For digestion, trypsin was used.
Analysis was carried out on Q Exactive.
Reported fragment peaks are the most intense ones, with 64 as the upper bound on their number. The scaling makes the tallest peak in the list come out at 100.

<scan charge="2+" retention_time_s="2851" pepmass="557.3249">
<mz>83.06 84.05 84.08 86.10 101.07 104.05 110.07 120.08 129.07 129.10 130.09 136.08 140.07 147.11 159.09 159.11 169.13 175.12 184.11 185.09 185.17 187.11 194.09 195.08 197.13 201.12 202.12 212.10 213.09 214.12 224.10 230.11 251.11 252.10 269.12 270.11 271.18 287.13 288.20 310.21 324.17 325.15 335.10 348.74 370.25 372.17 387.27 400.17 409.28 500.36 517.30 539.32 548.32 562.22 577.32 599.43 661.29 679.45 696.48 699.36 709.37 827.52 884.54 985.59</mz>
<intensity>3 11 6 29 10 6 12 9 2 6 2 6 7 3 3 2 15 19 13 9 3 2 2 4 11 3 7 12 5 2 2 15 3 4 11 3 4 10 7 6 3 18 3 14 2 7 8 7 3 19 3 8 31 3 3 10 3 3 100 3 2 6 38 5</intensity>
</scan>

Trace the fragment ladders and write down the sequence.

Since the precursor at m/z 557.3249 has charge 2+, its neutral mass is 1112.635 Da.

Series: y; read from: C-terminus; start: water plus a proton (19.018):
y1 175.12: +156.10 = R
y2 288.20: +113.08 = L/I
y3 387.27: +99.07 = V
y4 500.36: +113.09 = L/I
y5 599.43: +99.07 = V
y6 696.48: +97.05 = P
y7 827.52: +131.04 = M
y8 884.54: +57.02 = G
y9 985.59: +101.05 = T
Last y ion to whole peptide (MH+): 128.05 = Q

Reading from the N-terminal end, the b series starts at a proton (1.007):
b2 230.11: +229.10 = perhaps Q + T (order unknown)
b3 287.13: +57.02 = G

QTGMPVLVLR, calculated mass 1112.638 Da, is the peptide that was matched. Caveat: nothing in these steps tells L from I.

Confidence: 99%
Ions assigned:
y1	175.12
y2	288.20
y3	387.27
y4	500.36
y5	599.43
y6	696.48
y6++	348.74
y7	827.52
y8	884.54
y9	985.59
b2	230.11
b3	287.13
y2-NH3	271.18
y3-NH3	370.25
y6-NH3	679.45
b2-H2O	212.10
b2-NH3	213.09
b3-H2O	269.12
b3-NH3	270.11
b4-H2O	400.17
b7-H2O	709.37
a1	101.07
a2	202.12
precursor-H2O++	548.32
int. PV-CO	169.13
int. PV	197.13
int. PVL	310.21
int. PVLV	409.28
imm Q-NH3	84.05
imm L/I	86.10
imm M	104.05